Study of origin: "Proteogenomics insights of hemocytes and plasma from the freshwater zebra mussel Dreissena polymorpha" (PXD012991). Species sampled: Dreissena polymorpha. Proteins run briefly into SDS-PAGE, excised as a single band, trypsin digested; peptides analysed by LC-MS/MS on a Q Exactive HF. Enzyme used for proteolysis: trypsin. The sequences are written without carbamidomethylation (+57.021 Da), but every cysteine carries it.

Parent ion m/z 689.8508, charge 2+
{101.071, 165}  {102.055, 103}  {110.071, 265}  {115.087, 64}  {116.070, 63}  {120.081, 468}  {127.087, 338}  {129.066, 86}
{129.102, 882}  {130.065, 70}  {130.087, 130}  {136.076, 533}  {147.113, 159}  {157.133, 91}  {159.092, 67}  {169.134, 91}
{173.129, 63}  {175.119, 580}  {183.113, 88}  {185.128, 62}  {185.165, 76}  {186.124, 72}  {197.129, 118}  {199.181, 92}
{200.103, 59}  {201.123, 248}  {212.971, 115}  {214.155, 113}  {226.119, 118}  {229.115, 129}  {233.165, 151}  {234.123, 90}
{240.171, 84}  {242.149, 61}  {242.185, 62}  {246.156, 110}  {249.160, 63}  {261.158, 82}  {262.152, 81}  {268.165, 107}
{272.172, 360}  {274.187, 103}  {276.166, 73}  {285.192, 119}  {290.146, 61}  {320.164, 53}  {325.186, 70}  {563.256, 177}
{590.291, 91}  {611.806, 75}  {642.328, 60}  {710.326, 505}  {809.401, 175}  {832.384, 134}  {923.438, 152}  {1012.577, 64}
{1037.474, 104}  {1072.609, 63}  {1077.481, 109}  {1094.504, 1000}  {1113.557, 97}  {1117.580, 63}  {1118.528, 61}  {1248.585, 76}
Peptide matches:
* IK[+43.0058]GNNVFCLDR, probability 45%
* [+43.0058]-IKGNNVFCLDR, probability 40%
Matched peaks under the best match:
120.081  Imm-F
175.119  y1
268.165  b2-NH3
285.192  b2
290.146  y2
325.186  b3-NH3
563.256  y4
710.326  y5
809.401  y6
923.438  y7
1037.474  y8
1077.481  y9-NH3
1094.504  y9
1248.585  y10-NH3